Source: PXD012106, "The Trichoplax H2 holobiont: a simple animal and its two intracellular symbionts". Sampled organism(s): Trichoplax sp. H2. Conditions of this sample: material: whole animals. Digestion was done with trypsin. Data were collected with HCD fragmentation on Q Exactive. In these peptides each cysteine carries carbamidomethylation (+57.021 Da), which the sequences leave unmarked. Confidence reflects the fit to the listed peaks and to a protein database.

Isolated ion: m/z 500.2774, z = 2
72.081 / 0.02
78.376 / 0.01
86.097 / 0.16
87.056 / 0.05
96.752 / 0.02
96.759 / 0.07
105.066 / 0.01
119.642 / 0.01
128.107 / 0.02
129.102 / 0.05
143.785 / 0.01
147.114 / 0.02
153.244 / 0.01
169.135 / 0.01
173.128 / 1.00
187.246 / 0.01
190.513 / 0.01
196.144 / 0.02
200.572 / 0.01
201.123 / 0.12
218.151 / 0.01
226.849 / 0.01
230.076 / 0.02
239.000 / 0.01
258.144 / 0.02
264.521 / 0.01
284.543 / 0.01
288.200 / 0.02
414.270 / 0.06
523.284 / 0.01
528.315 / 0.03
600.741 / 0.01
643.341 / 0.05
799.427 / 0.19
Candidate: SIGVDNPVAK - secure
Modifications: none
Chemical formula: C43H74N12O15
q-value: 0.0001
Protein match: T-complex protein 1 subunit beta (TRIADDRAFT_61824, B3SC24)
Precursor neutral mass: 998.540 Da
Order taken from the database: S1-I2, P7-V8
Ion assignments:
ion	m/z
y_1	147.114
y_2	218.151
y_4	414.270
y_5	528.315
y_6	643.341
y_8	799.427
b_2	201.123
b_3	258.144
y_1-H2O	129.102
a_2	173.128
internal DN	230.076
V immonium	72.081
L/I immonium	86.097
N immonium	87.056